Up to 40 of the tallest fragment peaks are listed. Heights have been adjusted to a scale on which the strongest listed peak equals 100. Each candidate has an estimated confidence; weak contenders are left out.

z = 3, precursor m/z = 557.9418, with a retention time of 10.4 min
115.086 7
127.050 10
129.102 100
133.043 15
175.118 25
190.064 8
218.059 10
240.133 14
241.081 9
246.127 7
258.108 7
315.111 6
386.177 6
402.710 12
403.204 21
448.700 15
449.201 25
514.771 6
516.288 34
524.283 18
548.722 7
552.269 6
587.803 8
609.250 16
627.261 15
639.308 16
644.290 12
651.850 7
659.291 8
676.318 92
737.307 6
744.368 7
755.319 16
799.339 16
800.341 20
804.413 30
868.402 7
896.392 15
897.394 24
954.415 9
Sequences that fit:
1. [-17.0265]-QEEKEQIKC[+57.0215]LNNR: near certain
Modifications: cyclisation to pyroglutamate on the N-terminus and carbamidomethylation on C9
Molecular formula: C68H114N22O25S
Intensity explained: 50%
Bond coverage: 10 of 12
Residues whose order the peaks leave open: Q1-E2
Peak labels: 676.318 y5; 516.288 y4; 804.413 y6; 175.118 y1; 403.204 y3; 609.250 b5-H2O; 755.319 b6; 133.043 imm(C(cam)); 627.261 b5; 402.710 y6^2+; 241.081 b2; 587.803 y9^2+; 659.291 y5-NH3; 651.850 y10^2+; 258.108 internal-EQ; 868.402 b7; 552.269 prec-NH3^3+; 514.771 y8-NH3^2+; 386.177 y3-NH3; 737.307 b6-H2O

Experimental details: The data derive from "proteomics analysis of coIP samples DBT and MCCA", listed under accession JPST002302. Organism(s): Mus musculus. Sample details: treatment: anti-MCCA antibody pull-down. Proteolysis was carried out with trypsin. Spectra were recorded on Q Exactive using HCD fragmentation.